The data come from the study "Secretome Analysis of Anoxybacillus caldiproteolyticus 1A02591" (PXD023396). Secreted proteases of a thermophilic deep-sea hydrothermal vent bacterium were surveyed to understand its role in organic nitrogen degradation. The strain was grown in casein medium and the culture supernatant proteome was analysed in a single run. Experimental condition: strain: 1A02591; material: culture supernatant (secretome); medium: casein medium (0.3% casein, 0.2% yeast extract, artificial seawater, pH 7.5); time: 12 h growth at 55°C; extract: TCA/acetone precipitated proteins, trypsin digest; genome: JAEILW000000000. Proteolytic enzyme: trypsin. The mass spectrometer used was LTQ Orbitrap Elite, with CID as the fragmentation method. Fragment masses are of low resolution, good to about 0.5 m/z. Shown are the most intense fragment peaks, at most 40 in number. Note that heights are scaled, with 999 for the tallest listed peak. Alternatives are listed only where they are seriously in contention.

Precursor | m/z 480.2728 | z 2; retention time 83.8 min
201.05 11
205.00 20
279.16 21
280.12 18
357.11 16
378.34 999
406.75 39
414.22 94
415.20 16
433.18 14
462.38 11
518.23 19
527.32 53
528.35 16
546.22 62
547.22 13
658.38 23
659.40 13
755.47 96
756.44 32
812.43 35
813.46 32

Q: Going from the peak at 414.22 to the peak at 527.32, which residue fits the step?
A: The gap amounts to 113.10; the matching residue is leucine or isoleucine (L/I) at residue mass 113.08.

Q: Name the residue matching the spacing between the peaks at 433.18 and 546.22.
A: The peaks are 113.04 apart, matching leucine or isoleucine (L/I) with residue mass 113.08.

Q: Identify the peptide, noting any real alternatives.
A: FGPMLPGIK (confident, 99%)

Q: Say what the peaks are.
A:
b2+: 205.00
y7++: 378.34
y8++: 406.75
y4+: 414.22
b4+: 433.18
y5+: 527.32
b5+: 546.22
b5+ M+1: 547.22
y6+: 658.38
y6+ M+1: 659.40
y7+: 755.47
y7+ M+1: 756.44
y8+: 812.43

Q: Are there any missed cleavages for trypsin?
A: Count: 0.

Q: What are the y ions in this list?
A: y4, y5, y6, y7 and y8.

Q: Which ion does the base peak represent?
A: m/z 378.34 is y7++: the last 7 residues (PMLPGIK), charge 2+.

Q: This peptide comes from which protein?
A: Ornithine aminotransferase (rocD, A0A7V9Z6H2), residues 161 to 169.